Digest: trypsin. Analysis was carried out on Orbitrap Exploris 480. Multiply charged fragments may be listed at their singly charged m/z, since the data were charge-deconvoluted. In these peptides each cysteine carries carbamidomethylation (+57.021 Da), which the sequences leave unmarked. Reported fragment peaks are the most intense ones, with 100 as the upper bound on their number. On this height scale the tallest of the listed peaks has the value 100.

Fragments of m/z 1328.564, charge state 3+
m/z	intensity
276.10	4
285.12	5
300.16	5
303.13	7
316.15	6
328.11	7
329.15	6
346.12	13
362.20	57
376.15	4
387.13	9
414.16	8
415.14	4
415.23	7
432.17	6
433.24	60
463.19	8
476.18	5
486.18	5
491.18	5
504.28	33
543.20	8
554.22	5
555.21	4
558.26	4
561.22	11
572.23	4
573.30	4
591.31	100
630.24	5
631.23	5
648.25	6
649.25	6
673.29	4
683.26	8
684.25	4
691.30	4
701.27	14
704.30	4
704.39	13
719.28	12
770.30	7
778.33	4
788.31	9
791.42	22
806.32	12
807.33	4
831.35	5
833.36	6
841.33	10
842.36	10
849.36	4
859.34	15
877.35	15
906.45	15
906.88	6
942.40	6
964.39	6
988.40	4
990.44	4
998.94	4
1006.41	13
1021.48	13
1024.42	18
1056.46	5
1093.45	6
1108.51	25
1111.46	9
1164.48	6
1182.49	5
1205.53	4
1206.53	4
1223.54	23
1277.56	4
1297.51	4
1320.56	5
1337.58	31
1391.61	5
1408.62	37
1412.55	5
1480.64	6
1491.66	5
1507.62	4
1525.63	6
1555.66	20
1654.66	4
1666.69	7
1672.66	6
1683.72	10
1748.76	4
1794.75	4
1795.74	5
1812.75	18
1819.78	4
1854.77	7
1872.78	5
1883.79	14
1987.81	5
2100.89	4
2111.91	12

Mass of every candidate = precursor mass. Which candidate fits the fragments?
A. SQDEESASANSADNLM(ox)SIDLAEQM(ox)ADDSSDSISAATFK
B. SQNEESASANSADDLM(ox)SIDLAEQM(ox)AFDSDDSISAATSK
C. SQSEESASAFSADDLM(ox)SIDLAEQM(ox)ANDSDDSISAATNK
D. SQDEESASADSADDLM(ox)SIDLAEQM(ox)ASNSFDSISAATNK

Answer C: SQSEESASAFSADDLM(ox)SIDLAEQM(ox)ANDSDDSISAATNK. The number of matched b and y ions is 0 for A, 0 for B, 41 for C and 7 for D.

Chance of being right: 99%
Explained peaks: 591.31: y(6) | 433.24: y(4) | 362.20: y(3) | 1408.62: y(14) | 504.28: y(5) | 1337.58: y(13) | 1108.51: y(11) | 1223.54: y(12) | 791.42: y(8) | 1555.66: y(15) | 1024.42: b(10) | 1812.75: y(17) | 906.45: y(9) | 877.35: b(9) | 859.34: b(9)-H2O | 701.27: b(7)-H2O | 1883.79: y(18) | 346.12: int(SEE) | 1021.48: y(10) | 704.39: y(7) | 1006.41: b(10)-H2O | 2111.91: y(20) | 719.28: b(7) | 806.32: b(8) | 561.22: b(5) | 1683.72: y(16) | 842.36: y(16)++ | 1111.46: b(11) | 788.31: b(8)-H2O | 414.16: b(4)-H2O | 543.20: b(5)-H2O | 463.19: int(DLM(ox)S) | 1666.69: y(16)-NH3 | 1854.77: b(18)-H2O | 303.13: b(3) | 415.23: y(4)-H2O | 328.11: int(SEE-H2O) | 833.36: y(16)-H2O++ | 329.15: int(AEQ) | 432.17: b(4) | 648.25: b(6) | 906.88: y(17)++ | 1093.45: b(11)-H2O | 316.15: int(SID) | 1480.64: y(28)++ | 1525.63: b(15) | 1672.66: b(16) | 1164.48: b(12)-H2O | 942.40: y(18)++ | 1320.56: y(13)-NH3 | 1182.49: b(12) | 1872.78: b(18) | 1056.46: y(20)++ | 1795.74: y(17)-NH3 | 630.24: b(6)-H2O | 1491.66: y(15)-CH4SO | 1987.81: b(19) | 300.16: int(DLA) | 285.12: b(3)-H2O | 476.18: int(AEQM(ox)) | 1412.55: b(14) | 491.18: int(DDLM(ox)) | 1654.66: b(16)-H2O | 849.36: a(9) | 1748.76: y(17)-CH4SO | 573.30: y(6)-H2O | 1206.53: y(12)-H2O iso1 | 778.33: y(15)++ | 1277.56: y(24)-H2O++ | 1819.78: y(18)-CH4SO | 998.94: y(19)++ | 1205.53: y(12)-H2O | 415.14: b(4)-NH3 | 376.15: int(DLM(ox)) | 1297.51: b(13) | 276.10: int(QM(ox)) | 2100.89: b(20) | 1794.75: y(17)-H2O | 1507.62: b(15)-H2O